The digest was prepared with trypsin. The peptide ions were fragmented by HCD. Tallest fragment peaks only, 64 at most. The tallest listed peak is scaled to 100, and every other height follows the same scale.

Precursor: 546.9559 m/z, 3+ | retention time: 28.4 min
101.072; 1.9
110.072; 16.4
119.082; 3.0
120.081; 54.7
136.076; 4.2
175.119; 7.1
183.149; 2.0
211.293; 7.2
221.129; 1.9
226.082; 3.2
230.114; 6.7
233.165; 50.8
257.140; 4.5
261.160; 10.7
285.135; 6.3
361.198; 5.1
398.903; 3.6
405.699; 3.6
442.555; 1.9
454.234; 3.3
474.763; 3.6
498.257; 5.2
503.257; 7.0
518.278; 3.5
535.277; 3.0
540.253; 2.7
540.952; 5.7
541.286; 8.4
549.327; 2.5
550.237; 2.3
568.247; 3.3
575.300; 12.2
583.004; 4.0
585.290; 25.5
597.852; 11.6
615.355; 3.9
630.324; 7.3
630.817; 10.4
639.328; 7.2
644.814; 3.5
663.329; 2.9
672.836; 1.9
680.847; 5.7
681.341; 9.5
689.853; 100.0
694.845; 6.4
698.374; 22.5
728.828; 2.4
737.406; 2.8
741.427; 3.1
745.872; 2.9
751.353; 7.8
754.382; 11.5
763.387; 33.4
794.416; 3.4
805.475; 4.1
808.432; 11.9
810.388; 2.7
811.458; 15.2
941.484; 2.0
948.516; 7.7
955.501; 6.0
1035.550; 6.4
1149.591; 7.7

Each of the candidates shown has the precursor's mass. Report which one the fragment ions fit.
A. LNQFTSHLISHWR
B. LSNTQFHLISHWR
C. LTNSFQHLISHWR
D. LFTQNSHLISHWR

D, i.e. LFTQNSHLISHWR. Tally of matched b and y ions: 13 for A, 10 for B, 10 for C and 17 for D.

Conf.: 99%
Ion assignments: 175.119 is y1, 361.198 is y2, 498.257 is y3, 585.290 is y4, 698.374 is y5, 811.458 is y6, 948.516 is y7, 474.763 is y7++, 1035.550 is y8, 518.278 is y8++, 1149.591 is y9, 575.300 is y9++, 639.328 is y10++, 689.853 is y11++, 763.387 is y12++, 261.160 is b2, 941.484 is b8, 681.341 is y5-NH3, 630.324 is y10-H2O++, 680.847 is y11-H2O++, 754.382 is y12-H2O++, 810.388 is b7-H2O, 405.699 is b7-H2O++, 233.165 is a2, 540.952 is parent-H2O+++, 230.114 is internal TQ, 101.072 is immonium Q, 110.072 is immonium H, 120.081 is immonium F, 541.286 is parent-H2O+++ M+1